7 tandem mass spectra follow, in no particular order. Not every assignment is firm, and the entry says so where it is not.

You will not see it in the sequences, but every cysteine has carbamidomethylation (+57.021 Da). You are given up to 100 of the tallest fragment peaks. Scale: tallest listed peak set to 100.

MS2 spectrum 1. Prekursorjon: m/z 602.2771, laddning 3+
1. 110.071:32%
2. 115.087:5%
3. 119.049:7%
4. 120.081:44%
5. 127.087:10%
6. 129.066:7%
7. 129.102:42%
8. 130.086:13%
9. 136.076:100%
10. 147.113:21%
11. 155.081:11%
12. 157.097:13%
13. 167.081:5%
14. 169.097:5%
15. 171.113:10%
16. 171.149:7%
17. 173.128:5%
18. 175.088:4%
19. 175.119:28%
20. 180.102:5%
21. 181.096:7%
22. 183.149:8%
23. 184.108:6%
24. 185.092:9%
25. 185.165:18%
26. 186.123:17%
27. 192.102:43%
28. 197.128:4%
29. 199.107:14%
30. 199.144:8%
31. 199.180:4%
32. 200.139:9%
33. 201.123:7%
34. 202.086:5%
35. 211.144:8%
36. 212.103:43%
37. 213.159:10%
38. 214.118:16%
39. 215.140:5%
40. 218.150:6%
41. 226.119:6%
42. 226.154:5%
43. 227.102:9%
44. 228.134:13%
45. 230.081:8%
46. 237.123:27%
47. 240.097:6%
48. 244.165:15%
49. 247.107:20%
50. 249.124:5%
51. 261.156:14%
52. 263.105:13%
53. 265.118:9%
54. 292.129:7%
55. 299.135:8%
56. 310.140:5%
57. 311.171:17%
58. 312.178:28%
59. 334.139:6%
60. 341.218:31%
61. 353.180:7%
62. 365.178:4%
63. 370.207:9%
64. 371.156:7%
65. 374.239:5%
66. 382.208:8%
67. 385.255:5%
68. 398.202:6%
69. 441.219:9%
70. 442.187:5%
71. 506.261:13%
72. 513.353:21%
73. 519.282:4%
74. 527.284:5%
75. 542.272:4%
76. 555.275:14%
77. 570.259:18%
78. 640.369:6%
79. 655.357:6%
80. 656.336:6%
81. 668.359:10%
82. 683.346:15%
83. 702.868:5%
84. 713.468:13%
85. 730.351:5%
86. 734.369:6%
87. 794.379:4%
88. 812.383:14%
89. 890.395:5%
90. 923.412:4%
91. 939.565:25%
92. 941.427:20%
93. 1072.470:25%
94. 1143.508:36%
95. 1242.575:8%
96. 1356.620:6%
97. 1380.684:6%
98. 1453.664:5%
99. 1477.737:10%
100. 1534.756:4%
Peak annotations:
y_1+ 175.119
y_2+ 312.178
y_3+ 441.219
y_4+ 570.259
y_5+ 683.346
y_6+ 812.383
y_7+ 941.427
y_8+ 1072.470
y_9+ 1143.508
y_10+ 1242.575
y_11+ 1356.620
y_12+ 1453.664
b_2+ 265.118
y_6-H2O+ 794.379
y_7-H2O+ 923.412
b_2-H2O+ 247.107
b_3-H2O+ 334.139
a_2+ 237.123
SPN internal 299.135
PNV internal 311.171
PNVA internal 382.208
SPNV internal 398.202
H immonium 110.071
Y immonium 136.076
Rank 1: YTSPNVAMEELEEHR
ID confidence: 99%
Modifications: none | Elemental formula: C76H117N21O28S | Mass error: -0.2 ppm | Specificity: one end was not made by the enzyme

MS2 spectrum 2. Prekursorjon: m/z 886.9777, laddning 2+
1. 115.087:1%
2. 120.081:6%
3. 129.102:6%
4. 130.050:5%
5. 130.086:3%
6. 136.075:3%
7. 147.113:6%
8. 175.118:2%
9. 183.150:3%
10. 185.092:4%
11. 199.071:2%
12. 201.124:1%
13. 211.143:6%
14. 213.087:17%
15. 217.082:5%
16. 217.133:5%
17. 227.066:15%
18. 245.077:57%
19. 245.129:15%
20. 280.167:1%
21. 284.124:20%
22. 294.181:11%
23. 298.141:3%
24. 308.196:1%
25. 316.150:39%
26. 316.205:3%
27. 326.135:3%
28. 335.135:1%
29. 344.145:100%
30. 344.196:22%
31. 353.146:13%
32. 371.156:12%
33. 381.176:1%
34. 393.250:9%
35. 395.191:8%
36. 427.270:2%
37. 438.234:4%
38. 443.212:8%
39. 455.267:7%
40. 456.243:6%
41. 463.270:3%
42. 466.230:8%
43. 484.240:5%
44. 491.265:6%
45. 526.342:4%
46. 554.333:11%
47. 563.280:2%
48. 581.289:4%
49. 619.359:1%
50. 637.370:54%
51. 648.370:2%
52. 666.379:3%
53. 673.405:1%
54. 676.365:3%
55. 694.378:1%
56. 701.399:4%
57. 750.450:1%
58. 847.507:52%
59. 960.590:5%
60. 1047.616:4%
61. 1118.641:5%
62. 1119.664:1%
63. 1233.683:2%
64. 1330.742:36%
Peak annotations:
y_1+ 147.113
y_2+ 294.181
y_3+ 393.250
y_5+ 637.370
y_6+ 750.450
y_7+ 847.507
y_8+ 960.590
y_9+ 1047.616
y_11+ 1233.683
y_12+ 1330.742
b_2+ 245.077
b_3+ 344.145
b_4+ 443.212
y_1-H2O+ 129.102
y_1-NH3+ 130.086
b_2-H2O+ 227.066
b_3-H2O+ 326.135
a_2+ 217.082
a_3+ 316.150
LP-CO internal 183.150
PD-CO internal 185.092
SL internal 201.124
LP internal 211.143
PD internal 213.087
PF-CO internal 217.133
PF internal 245.129
PDA internal 284.124
PLP internal 308.196
PFV internal 344.196
PDAS internal 371.156
PLPF internal 455.267
PDASL internal 484.240
PFVF internal 491.265
PLPFV internal 554.333
PDASLP internal 581.289
PLPFVF internal 701.399
F immonium 120.081
Rank 1: (+27.99)-SEVVPDASLPLPFVFK
ID confidence: 85%
Next best: none of these - 15%
Modifications: formylation on the N-terminus | Elemental formula: C85H129N17O24 | Mass error: +0.7 ppm

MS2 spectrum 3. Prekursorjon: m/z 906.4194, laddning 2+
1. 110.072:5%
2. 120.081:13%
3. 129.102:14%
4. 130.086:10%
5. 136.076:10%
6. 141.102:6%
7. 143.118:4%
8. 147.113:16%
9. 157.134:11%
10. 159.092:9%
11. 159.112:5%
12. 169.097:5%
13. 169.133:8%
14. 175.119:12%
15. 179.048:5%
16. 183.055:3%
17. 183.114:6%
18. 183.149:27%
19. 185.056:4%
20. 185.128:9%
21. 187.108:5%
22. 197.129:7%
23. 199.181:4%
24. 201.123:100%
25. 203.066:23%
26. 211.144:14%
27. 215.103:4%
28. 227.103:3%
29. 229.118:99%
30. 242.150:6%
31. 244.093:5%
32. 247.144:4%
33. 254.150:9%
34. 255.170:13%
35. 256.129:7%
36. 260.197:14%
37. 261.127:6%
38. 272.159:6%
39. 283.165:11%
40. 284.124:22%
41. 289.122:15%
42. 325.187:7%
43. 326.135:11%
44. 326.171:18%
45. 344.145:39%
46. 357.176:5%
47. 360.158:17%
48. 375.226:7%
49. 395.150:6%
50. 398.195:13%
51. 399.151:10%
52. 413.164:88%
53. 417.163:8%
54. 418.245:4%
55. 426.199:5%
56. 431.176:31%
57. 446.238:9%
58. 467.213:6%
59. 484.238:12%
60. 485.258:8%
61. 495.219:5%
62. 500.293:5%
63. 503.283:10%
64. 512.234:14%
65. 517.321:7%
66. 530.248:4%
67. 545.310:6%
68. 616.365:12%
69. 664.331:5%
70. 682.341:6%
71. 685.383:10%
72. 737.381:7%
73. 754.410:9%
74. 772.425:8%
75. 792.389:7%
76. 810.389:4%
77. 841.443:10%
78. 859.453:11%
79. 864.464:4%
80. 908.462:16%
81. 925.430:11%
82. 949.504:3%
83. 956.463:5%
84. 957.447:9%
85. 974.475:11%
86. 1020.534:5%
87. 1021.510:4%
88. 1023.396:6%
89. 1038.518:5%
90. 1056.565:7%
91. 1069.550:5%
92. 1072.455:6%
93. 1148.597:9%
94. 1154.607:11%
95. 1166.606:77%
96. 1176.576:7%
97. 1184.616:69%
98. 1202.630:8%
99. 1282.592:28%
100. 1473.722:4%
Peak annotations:
y_1+ 147.113
y_2+ 260.197
y_3+ 375.226
y_4+ 503.283
y_5+ 616.365
y_9+ 1072.455
y_11+ 1282.592
b_2+ 229.118
b_3+ 344.145
b_4+ 431.176
b_5+ 530.248
y_1-H2O+ 129.102
y_1-NH3+ 130.086
y_6-H3PO4+ 685.383
y_7-H3PO4+ 772.425
y_8-H3PO4+ 859.453
y_9-H3PO4+ 974.475
y_11-H3PO4+ 1184.616
b_3-H2O+ 326.135
b_4-H2O+ 413.164
b_5-H2O+ 512.234
a_2+ 201.123
SV-CO internal 159.112
SV-H2O internal 169.097
VP-CO internal 169.133
PL-CO internal 183.149
DS-H2O internal 185.056
SV internal 187.108
VP internal 197.129
DS internal 203.066
PL internal 211.144
LQ internal 242.150
QD internal 244.093
PLD internal 326.171
LQD internal 357.176
Rank 1: DLDSVPLDSSS(+79.97)LQDLK
ID confidence: 80%
Next best: DLDSVPLDSS(+79.97)SLQDLK - 15%; DLDSVPLDS(+79.97)SSLQDLK - 5%
The peaks do not settle the modification site.

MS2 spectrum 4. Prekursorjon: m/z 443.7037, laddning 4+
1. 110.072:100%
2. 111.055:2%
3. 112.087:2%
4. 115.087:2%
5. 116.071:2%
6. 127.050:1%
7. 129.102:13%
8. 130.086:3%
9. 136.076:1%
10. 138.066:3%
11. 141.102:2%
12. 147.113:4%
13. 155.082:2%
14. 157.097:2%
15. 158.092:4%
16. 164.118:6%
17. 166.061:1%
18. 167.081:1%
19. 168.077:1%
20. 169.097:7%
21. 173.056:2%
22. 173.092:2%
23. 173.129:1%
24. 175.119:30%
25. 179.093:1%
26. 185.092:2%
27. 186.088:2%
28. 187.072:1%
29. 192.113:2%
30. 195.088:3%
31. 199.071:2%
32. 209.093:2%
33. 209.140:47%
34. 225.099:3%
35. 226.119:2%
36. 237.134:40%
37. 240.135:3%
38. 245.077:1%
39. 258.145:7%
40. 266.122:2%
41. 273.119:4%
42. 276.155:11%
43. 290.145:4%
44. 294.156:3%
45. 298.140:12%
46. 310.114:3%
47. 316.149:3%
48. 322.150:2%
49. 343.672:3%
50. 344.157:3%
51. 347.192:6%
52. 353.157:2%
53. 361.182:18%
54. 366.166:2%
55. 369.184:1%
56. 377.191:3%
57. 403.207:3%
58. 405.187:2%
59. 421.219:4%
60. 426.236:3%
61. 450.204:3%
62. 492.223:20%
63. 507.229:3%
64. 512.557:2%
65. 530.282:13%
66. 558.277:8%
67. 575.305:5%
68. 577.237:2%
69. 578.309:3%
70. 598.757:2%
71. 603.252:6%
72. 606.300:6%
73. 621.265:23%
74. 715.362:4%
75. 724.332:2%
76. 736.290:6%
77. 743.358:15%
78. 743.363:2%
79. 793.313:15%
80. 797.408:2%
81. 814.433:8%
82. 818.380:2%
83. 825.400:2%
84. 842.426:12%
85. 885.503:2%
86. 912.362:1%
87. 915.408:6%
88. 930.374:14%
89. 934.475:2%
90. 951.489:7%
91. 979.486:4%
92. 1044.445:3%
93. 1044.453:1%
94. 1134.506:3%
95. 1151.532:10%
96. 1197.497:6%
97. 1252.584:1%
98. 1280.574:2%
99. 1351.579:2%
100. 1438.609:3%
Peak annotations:
y_1+ 175.119
y_2+ 290.145
y_3+ 361.182
y_4+ 492.223
y_5+ 621.265
y_6+ 736.290
y_7+ 793.313
y_8+ 930.374
y_12+ 1351.579
y_13+ 1438.609
y_14+++ 512.557
b_2+ 237.134
b_4+ 421.219
b_5+ 558.277
b_6++ 343.672
b_7+ 743.358
b_8+ 842.426
b_9+ 979.486
b_11+ 1151.532
b_12+ 1280.574
y_1-NH3+ 158.092
y_2-NH3+ 273.119
y_3-NH3+ 344.157
y_5-H2O+ 603.252
y_8-H2O+ 912.362
y_11-NH3+ 1197.497
y_11-H2O++ 598.757
b_4-H2O+ 403.207
b_8-NH3+ 825.400
b_11-NH3+ 1134.506
a_2+ 209.140
a_5+ 530.282
a_7+ 715.362
a_8+ 814.433
a_9+ 951.489
a_12+ 1252.584
GV-CO internal 129.102
GV internal 157.097
PS-H2O internal 167.081
GN(+0.98) internal 173.056
PS internal 185.092
QG internal 186.088
AD internal 187.072
HG internal 195.088
SH internal 225.099
N(+0.98)E internal 245.077
HQ internal 266.122
GVH internal 294.156
HGN(+0.98) internal 310.114
PSH internal 322.150
SHQ internal 353.157
PSHQG internal 507.229
PSHQGV internal 606.300
H immonium 110.072
R-NH3 immonium 112.087
Rank 1: HVPSHQGVHGN(+0.98)EMADR
ID confidence: 99%
Modifications: deamidation on N11 | Elemental formula: C72H110N26O25S | Mass error: +0.0 ppm

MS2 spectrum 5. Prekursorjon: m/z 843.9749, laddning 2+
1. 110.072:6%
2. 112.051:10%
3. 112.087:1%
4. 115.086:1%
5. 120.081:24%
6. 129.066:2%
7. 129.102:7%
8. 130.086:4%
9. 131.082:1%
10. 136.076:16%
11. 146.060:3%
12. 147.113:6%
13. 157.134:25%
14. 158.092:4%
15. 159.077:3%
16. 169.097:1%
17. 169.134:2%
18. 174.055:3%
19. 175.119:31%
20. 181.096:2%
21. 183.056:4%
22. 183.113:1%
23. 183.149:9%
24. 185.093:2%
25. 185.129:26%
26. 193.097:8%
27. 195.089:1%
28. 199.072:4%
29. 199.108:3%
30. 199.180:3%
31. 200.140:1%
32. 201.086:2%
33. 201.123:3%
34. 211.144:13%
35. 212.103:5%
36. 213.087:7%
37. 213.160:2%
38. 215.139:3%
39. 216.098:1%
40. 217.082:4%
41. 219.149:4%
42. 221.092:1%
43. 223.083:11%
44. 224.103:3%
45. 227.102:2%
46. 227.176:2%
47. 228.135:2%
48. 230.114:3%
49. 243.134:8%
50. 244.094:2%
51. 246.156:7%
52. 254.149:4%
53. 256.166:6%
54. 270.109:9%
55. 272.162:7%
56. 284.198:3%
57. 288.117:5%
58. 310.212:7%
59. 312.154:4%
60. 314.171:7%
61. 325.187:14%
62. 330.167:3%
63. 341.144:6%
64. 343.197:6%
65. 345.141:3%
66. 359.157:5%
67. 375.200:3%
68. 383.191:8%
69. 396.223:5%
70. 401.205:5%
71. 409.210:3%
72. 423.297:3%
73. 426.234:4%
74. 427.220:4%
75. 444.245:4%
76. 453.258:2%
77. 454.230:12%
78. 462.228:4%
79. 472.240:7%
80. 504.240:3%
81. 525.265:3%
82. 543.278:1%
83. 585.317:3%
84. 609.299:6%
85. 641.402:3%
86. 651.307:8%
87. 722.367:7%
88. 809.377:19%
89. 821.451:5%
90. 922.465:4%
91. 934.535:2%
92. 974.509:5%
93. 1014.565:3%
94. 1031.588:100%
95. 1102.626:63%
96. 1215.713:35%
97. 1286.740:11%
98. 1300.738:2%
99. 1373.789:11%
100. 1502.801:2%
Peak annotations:
y_1+ 175.119
y_4+ 462.228
y_5+ 609.299
y_7+ 821.451
y_8+ 934.535
y_9+ 1031.588
y_10+ 1102.626
y_11+ 1215.713
y_12+ 1286.740
y_13+ 1373.789
b_2+ 185.129
b_3+ 314.171
b_4+ 401.205
b_5+ 472.240
y_1-NH3+ 158.092
y_9-NH3+ 1014.565
b_4-H2O+ 383.191
b_5-H2O+ 454.230
a_2+ 157.134
a_5+ 444.245
SA-CO internal 131.082
SA internal 159.077
AP internal 169.097
PI-CO internal 183.149
ES-H2O internal 199.072
PI internal 211.144
IV internal 213.160
LE-CO internal 215.139
ES internal 217.082
LE internal 243.134
SAI-H2O internal 254.149
AIA internal 256.166
ESA-H2O internal 270.109
SAI internal 272.162
ESA internal 288.117
PIV internal 310.212
LES-H2O internal 312.154
LES internal 330.167
SAIA internal 343.197
PIVI internal 423.297
PIVIFA internal 641.402
R-NH3 immonium 112.087
F immonium 120.081
Rank 1: ALESAIAPIVIFATN(+0.98)R
ID confidence: 98%
Modifications: deamidation on N15 | Elemental formula: C77H127N19O23 | Mass error: +0.0 ppm

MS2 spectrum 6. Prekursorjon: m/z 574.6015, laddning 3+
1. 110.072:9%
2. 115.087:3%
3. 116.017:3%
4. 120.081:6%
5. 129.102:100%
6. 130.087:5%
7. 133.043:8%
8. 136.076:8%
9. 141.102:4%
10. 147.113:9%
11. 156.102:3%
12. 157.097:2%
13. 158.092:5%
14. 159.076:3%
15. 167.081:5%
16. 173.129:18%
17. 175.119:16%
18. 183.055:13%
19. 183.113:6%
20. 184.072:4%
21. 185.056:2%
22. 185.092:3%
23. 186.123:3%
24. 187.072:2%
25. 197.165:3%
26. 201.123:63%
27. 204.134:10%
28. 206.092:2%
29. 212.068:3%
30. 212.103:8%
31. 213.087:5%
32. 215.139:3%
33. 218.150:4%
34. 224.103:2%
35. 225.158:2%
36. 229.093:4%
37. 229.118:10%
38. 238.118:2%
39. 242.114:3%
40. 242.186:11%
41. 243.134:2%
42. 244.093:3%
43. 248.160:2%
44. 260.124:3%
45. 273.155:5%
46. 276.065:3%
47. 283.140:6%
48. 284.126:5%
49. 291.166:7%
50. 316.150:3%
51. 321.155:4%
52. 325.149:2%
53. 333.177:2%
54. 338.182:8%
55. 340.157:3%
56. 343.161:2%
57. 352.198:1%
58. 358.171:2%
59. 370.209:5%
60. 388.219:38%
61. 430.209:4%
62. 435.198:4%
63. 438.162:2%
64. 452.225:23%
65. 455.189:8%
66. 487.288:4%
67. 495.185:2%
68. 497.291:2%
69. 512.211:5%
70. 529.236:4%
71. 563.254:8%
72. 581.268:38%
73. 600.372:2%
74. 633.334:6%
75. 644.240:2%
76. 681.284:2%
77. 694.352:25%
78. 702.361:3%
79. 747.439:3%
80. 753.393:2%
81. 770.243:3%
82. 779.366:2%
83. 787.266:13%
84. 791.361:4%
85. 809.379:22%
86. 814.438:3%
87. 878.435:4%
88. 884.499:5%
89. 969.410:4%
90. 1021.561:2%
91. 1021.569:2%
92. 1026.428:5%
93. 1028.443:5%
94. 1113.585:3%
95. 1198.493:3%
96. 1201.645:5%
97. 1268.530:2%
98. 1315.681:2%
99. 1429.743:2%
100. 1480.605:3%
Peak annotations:
y_1+ 175.119
y_2+ 338.182
y_3+ 452.225
y_4+ 581.268
y_5+ 694.352
y_6+ 809.379
y_7+ 969.410
y_8+ 1026.428
y_13+ 1480.605
b_2+ 242.186
b_8+ 753.393
b_10+ 1028.443
y_1-NH3+ 158.092
y_2-NH3+ 321.155
y_3-NH3+ 435.198
y_4-H2O+ 563.254
y_6-H2O+ 791.361
b_2-NH3+ 225.158
AGN(+0.98) internal 244.093
PNA internal 283.140
PNAGN(+0.98) internal 455.189
PNAGN(+0.98)G internal 512.211
C(cam) immonium 133.043
Y immonium 136.076
Rank 1: LKPNAGN(+0.98)GCDLENYR
ID confidence: 70%
Next best: LKPN(+0.98)AGNGCDLENYR - 25%
The peaks do not settle the modification site.

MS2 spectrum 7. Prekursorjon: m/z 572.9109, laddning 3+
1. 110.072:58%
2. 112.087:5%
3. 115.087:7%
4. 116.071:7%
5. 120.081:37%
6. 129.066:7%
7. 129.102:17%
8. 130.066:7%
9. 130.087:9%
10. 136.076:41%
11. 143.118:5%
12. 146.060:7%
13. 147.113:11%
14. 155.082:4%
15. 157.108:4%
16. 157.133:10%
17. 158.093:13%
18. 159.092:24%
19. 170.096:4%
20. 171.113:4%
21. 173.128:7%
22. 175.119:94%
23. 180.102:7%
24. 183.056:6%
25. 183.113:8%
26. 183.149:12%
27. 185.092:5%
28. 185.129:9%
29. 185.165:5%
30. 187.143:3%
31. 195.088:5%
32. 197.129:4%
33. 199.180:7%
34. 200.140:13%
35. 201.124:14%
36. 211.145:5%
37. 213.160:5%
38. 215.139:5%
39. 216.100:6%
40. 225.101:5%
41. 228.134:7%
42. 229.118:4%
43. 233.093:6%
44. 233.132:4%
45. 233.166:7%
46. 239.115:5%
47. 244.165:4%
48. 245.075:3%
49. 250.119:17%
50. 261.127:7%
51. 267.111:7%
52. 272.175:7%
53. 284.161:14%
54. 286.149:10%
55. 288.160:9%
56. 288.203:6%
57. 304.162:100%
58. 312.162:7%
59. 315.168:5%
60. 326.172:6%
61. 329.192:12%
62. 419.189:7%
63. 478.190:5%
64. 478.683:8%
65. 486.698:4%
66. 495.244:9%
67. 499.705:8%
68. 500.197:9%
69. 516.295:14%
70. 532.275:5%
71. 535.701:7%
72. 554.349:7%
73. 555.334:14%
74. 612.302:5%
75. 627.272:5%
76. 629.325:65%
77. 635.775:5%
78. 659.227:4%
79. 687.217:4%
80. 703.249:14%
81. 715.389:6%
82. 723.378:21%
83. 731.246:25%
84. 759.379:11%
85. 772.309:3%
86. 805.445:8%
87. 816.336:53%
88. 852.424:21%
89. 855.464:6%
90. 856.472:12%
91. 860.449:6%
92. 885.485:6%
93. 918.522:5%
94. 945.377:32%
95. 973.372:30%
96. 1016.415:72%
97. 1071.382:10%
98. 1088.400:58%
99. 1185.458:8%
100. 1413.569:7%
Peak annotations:
y_1+ 175.119
y_2+ 304.162
y_3+ 419.189
y_4+ 532.275
y_5+ 629.325
y_5++ 315.168
y_10++ 627.272
b_7+ 973.372
b_8+ 1088.400
b_9+ 1185.458
b_11+ 1413.569
y_1-H2O+ 157.108
y_1-NH3+ 158.093
y_2-H2O+ 286.149
y_5-NH3+ 612.302
b_8-NH3+ 1071.382
a_2+ 250.119
a_7+ 945.377
DPL internal 326.172
R-NH3 immonium 112.087
Y immonium 136.076
W immonium 159.092
Rank 1: NYWTQLEDPLDER with a calcium ion in place of two protons (+37.947 Da) (unlocalised)
ID confidence: 90%
Protein's organism: Spodoptera frugiperda

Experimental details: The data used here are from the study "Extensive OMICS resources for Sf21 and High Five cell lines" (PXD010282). Organisms in this study: Spodoptera frugiperda and Trichoplusia ni. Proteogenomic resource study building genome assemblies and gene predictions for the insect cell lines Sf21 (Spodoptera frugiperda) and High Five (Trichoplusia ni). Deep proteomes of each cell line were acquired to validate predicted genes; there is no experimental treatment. Enzyme used for proteolysis: trypsin. Fragment m/z values are singly charged equivalents where a charge could be assigned, and as recorded otherwise.